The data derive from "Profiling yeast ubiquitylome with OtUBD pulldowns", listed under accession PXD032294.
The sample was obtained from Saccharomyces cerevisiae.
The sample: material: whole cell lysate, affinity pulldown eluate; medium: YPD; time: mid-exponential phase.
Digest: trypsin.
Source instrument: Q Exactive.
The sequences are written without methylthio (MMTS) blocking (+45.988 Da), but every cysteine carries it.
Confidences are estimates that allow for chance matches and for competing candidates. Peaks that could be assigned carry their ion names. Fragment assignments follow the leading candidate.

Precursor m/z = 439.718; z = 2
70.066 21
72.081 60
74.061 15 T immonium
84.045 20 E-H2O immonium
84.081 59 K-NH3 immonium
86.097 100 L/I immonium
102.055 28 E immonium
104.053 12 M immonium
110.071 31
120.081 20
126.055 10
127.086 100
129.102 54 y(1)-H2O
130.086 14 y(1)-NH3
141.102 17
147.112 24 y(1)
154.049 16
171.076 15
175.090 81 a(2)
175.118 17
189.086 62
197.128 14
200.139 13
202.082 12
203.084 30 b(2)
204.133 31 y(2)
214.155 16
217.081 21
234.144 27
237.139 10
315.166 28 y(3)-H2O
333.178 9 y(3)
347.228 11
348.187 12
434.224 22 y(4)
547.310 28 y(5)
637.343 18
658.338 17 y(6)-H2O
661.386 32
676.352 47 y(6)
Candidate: AMELTEGK
Estimated probability: 99%
PTMs: none | Elemental formula: C36H63N9O14S | Calculated monoisotopic mass: 877.4215 Da | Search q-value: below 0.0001 | From protein: Assembly chaperone of RPL4 (ACL4, Q03771) | Location: 154-161 | Organism: Saccharomyces cerevisiae | Precursor neutral mass: 877.421 Da | Order taken from the database: A1-M2